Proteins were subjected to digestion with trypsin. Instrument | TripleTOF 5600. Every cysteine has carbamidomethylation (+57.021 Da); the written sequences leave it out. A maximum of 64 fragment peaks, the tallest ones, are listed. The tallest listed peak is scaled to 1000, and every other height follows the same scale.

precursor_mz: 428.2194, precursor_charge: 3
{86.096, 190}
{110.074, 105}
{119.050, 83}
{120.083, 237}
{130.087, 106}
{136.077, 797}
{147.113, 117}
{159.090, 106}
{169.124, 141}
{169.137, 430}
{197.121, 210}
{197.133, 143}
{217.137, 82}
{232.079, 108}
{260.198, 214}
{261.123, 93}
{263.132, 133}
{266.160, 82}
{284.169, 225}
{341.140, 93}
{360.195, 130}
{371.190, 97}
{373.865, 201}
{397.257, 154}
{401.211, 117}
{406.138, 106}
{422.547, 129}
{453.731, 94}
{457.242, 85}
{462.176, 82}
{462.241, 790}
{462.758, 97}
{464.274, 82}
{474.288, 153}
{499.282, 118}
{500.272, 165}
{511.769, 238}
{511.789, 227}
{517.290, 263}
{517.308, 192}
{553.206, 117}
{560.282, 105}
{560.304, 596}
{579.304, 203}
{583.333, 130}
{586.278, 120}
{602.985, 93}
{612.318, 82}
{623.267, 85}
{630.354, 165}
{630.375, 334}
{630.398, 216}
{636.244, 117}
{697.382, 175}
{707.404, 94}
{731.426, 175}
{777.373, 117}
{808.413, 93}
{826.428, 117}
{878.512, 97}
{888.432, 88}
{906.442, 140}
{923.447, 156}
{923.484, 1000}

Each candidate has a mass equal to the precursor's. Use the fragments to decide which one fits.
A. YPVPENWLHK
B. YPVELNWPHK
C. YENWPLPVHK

YPVPENWLHK, candidate A.

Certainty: firm
Fragment assignments: 86.096 is imm L/I, 110.074 is imm H, 130.087 is y1-NH3+, 136.077 is imm Y, 147.113 is y1+, 159.090 is imm W, 261.123 is b2+, 266.160 is y2-H2O+, 284.169 is y2+, 360.195 is b3+, 397.257 is y3+, 422.547 is precursor-NH3+++, 453.731 is y7-NH3++, 457.242 is b4+, 462.241 is y7++, 511.769 is y8++, 560.304 is y9++, 583.333 is y4+, 586.278 is b5+, 697.382 is y5+, 777.373 is internal-PENWLH, 808.413 is y6-H2O+, 826.428 is y6+, 906.442 is y7-NH3+, 923.484 is y7+